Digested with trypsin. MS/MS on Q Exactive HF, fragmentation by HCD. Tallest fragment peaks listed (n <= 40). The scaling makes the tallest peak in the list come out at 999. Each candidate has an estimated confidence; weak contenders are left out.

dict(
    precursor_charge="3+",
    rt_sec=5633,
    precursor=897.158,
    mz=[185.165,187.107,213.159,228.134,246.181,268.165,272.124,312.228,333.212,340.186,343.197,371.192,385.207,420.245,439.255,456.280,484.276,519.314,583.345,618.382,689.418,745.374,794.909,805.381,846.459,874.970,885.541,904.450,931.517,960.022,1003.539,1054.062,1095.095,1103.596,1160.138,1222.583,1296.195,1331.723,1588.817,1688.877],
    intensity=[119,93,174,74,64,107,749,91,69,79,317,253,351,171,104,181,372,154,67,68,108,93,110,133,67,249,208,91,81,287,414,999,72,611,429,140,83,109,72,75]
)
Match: unidentified
Observed mass: 2688.452 Da